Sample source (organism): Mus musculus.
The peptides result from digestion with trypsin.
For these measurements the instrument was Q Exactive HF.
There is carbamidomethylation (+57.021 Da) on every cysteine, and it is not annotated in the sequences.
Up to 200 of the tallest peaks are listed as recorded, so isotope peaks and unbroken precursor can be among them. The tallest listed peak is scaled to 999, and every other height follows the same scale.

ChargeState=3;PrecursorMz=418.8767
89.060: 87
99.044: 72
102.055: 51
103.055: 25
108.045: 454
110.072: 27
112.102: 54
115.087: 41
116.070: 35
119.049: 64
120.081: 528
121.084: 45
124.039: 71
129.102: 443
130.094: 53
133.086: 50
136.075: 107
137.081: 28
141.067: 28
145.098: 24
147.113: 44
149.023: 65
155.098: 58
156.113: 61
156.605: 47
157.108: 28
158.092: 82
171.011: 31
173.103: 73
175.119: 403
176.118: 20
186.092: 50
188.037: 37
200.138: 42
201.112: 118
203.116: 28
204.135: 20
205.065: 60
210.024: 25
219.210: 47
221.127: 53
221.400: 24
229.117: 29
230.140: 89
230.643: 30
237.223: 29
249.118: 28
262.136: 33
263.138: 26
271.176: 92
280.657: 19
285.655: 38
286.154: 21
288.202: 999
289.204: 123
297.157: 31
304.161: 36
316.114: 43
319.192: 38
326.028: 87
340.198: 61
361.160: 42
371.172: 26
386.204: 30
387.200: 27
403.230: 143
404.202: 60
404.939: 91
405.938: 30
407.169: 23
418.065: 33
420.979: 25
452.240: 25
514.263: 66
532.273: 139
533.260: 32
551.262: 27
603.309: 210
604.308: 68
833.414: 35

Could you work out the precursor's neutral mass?
Computed: 1253.608 Da. Method: (m/z − 1.00728) × 3.

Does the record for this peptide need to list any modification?
Yes, oxidation on M4.

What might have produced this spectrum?
AKGM[+15.9949]FTAEDLR
Confidence: 0.99

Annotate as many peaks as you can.
y2 288.202, b3-H2O^2+ 120.081, y1 175.119, y5 603.309, y3 403.230, y4 532.273, y2 M+1 289.204, y2-NH3 271.176, y1-NH3 158.092, y5 M+1 604.308, y4-H2O 514.263, b4-CH4SO 340.198, internal GM[+15.9949] 205.065, Imm-E 102.055, internal AED 316.114, b2 200.138, y7-H2O 833.414, y3-NH3 386.204, internal DL 229.117, y1-H2O 157.108, b5 551.262

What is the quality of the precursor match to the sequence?
Error in ppm: +0.7 (calculated m/z 418.8764).

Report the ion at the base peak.
m/z 288.202: y2, the last 2 residues (LR), charge 1+.